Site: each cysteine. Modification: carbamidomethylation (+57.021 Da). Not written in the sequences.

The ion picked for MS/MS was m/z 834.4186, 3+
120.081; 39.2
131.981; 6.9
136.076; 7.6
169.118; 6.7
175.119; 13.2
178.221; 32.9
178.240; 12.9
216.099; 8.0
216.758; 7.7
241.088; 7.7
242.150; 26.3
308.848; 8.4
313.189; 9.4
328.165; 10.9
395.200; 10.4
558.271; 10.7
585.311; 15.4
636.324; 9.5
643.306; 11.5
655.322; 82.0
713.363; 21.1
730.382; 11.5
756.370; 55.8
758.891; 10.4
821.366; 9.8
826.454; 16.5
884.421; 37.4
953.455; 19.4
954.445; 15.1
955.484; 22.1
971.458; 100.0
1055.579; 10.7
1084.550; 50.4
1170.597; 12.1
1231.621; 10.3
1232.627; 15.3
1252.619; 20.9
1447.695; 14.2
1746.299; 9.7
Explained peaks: 120.081: F immonium, 136.076: Y immonium, 175.119: y1, 216.099: internal SQ, 242.150: b2, 313.189: b3, 328.165: y5(2+), 395.200: y3, 558.271: y4, 655.322: y5, 713.363: b6, 756.370: y6, 826.454: b7, 884.421: y7, 953.455: y8-H2O, 954.445: y8-NH3, 955.484: b8, 971.458: y8, 1084.550: y9, 1231.621: y10, 1232.627: y10 13C, 1252.619: b11-H2O, 1447.695: y12
Ranking:
#1 LQADWVLEVDTFLSQTPYGYR - 99%
Chemical formula: C116H169N27O35
Theoretical neutral mass: 2500.2274 Da
Mass error: +2.6 ppm
Intensity explained: 77%
Cleavages seen: 15 of 20
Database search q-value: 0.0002
Observed mass: 2500.234 Da

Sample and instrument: Enzyme used for proteolysis: trypsin. MS/MS on Orbitrap Fusion Lumos, fragmentation by HCD.